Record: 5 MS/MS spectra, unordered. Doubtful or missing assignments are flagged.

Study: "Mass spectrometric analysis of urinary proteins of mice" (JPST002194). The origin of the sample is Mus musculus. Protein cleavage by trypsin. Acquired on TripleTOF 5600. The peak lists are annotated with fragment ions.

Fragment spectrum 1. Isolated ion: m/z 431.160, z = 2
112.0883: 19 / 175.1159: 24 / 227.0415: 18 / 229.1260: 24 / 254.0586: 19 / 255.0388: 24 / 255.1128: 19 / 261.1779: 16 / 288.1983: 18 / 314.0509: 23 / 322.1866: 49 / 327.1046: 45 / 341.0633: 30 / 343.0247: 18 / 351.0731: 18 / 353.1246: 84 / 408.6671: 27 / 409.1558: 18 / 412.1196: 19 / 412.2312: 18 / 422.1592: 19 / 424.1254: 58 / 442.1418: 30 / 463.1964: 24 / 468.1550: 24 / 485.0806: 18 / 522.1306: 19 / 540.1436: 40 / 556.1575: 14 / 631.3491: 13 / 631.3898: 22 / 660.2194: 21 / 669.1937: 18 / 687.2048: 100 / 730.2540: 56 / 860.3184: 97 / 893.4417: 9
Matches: none found

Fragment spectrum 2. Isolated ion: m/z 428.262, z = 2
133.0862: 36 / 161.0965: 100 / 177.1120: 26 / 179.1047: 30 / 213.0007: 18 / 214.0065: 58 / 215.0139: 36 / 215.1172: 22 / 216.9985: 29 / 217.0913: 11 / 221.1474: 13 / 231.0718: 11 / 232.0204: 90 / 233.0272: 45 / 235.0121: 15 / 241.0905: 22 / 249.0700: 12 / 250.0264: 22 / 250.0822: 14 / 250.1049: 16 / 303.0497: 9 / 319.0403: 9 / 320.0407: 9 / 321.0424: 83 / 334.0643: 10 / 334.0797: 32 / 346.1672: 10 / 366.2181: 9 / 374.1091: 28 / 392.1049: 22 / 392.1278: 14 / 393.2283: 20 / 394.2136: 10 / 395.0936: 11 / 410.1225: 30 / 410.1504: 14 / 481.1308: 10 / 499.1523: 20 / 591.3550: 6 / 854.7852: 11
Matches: not identified

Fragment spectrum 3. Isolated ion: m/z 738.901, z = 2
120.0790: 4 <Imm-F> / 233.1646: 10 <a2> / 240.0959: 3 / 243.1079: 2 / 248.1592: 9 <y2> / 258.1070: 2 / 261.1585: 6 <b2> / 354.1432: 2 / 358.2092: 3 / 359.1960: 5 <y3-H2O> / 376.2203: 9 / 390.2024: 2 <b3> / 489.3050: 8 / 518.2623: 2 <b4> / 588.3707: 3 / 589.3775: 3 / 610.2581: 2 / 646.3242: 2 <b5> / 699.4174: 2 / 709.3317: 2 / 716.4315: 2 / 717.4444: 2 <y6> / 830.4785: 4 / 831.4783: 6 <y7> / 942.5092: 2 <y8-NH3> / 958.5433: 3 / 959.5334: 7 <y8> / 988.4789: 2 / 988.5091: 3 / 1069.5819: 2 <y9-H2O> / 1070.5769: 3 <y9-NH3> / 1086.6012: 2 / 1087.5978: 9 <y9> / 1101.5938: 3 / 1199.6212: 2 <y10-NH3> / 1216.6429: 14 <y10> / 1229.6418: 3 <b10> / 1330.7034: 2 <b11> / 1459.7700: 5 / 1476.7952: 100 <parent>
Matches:
1. FLEQQNKVLETK: 95%
Mods: none; Chemical formula: C66H109N17O21; Intensity explained: 75%

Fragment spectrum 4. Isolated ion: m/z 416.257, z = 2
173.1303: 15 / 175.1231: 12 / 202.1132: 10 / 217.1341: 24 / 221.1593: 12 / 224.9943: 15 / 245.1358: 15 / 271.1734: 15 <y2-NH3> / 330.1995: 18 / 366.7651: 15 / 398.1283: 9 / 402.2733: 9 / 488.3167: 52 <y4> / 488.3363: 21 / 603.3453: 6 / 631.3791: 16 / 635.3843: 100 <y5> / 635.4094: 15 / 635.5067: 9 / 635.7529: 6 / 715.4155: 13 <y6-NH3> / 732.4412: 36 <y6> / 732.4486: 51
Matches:
1. VPFSLLR: 85%
Mods: none; Chemical formula: C40H66N10O9; Intensity explained: 44%; Protein match: Heat shock protein beta-1 (Hspb1, P14602); Species: Mus musculus

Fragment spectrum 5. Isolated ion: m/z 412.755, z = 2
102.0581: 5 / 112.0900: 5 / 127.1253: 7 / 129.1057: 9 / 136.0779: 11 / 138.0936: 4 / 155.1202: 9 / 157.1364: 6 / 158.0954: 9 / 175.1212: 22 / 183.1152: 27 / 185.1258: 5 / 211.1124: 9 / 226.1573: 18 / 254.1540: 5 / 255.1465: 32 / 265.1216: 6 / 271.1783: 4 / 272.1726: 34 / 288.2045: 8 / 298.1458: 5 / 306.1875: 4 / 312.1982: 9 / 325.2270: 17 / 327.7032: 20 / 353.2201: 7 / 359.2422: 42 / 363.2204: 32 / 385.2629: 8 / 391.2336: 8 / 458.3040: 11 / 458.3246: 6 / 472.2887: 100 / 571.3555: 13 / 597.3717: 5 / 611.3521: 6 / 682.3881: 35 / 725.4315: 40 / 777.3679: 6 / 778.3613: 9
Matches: unidentified